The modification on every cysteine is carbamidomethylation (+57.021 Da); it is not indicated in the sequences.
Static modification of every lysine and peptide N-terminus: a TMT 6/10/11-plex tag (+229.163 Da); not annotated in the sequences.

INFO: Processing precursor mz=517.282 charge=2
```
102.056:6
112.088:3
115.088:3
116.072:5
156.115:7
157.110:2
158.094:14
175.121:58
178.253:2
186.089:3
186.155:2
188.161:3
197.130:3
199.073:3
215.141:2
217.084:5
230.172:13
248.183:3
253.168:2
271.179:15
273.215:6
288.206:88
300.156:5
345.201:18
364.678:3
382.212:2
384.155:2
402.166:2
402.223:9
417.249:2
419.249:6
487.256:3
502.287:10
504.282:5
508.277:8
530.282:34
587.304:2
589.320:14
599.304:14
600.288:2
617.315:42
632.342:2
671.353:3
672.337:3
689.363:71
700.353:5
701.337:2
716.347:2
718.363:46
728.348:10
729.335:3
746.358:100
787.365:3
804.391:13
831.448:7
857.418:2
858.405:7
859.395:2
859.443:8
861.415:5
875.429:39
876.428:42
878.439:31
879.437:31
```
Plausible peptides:
1) DGQSEIR (0.99)
PTMs: only the fixed ones
Formula: C39[13C]4H73N12[15N]O16
Bonds covered: 6 of 6
Protein match: ATP-dependent 6-phosphofructokinase (pfkA, B8FUE2)
Residues: 10-16
Species: Desulfitobacterium hafniense
Residues whose order the peaks leave open: none
Fragment annotation:
- 102.056: imm. E
- 112.088: imm. R-NH3
- 157.110: y1-H2O
- 158.094: y1-NH3
- 175.121: y1
- 186.089: GQ internal
- 199.073: SE-H2O internal
- 217.084: SE internal
- 230.172: intact tag
- 271.179: y2-NH3
- 288.206: y2
- 345.201: b1
- 402.166: GQSE internal
- 402.223: b2
- 417.249: y3
- 487.256: y4-NH3
- 502.287: a3
- 504.282: y4
- 508.277: p-H2O++
- 530.282: b3
- 589.320: a4
- 599.304: b4-H2O
- 600.288: b4-NH3
- 617.315: b4
- 632.342: y5
- 671.353: y6-H2O
- 672.337: y6-NH3
- 689.363: y6
- 718.363: a5
- 728.348: b5-H2O
- 729.335: b5-NH3
- 746.358: b5
- 831.448: a6
- 859.443: b6

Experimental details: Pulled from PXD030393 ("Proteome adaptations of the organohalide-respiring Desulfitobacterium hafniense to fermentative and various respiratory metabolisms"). The sample was prepared from Desulfitobacterium hafniense DCB-2. Recorded for this sample: strain: DCB-2; material: cells; extract: OFF-Gel peptide fraction; fraction: 01. Digestion of the proteins employed trypsin. Tandem mass spectra were obtained on Orbitrap Fusion Lumos by means of HCD fragmentation.